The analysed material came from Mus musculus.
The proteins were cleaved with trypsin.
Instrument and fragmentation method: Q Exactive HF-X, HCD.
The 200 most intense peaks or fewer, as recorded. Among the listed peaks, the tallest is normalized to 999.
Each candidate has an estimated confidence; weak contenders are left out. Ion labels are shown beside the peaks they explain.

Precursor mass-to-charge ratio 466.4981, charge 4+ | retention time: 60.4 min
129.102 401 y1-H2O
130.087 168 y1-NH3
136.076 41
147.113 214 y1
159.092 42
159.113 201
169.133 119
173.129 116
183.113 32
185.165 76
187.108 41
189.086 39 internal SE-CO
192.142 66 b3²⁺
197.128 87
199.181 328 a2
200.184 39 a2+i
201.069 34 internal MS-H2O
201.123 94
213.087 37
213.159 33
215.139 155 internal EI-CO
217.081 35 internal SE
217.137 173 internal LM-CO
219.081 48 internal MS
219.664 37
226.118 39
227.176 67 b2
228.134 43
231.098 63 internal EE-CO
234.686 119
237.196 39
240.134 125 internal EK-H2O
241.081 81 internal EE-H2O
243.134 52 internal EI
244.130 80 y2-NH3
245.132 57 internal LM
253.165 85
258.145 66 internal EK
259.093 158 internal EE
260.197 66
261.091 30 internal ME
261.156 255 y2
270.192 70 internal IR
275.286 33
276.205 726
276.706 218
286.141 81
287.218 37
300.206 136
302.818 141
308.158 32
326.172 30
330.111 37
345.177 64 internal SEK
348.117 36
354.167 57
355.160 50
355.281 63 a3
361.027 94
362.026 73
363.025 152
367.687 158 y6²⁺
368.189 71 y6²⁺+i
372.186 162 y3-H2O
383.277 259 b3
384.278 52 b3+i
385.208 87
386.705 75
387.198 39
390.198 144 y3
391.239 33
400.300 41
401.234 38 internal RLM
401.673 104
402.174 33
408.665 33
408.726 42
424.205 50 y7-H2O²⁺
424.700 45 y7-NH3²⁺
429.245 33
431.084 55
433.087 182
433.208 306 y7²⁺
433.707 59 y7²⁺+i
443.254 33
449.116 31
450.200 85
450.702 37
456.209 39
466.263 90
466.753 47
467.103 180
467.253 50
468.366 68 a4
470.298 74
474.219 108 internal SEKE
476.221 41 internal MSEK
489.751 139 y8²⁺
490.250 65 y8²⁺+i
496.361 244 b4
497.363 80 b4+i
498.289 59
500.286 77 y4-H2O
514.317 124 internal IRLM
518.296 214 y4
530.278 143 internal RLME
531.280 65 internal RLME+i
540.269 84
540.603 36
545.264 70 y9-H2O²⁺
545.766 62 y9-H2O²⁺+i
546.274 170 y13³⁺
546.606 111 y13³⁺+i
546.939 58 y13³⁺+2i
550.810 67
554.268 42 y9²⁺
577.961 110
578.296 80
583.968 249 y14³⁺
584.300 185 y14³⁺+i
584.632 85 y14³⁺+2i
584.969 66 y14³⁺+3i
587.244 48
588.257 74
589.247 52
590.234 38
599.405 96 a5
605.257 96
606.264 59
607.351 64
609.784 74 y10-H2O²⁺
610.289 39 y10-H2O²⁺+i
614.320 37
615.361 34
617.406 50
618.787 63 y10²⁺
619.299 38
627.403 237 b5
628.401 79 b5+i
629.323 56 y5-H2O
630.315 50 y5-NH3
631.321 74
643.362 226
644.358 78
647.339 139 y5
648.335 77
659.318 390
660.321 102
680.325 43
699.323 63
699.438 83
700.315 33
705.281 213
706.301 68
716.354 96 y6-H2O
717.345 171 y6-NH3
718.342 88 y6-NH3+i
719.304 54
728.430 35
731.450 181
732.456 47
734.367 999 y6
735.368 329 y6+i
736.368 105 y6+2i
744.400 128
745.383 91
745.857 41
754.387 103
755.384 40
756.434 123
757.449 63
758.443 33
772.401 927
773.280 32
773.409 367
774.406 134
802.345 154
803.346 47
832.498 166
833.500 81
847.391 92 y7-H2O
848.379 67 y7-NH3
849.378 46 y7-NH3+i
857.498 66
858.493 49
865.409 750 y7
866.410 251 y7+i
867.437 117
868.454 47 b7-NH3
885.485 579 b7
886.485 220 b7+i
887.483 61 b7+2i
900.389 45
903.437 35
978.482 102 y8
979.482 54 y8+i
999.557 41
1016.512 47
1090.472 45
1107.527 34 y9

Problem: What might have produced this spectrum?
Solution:
* LIRLMEEIMSEKENK (99%)

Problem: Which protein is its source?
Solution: Probable ATP-dependent RNA helicase DDX5 (Ddx5, Q61656), residues 329 to 343.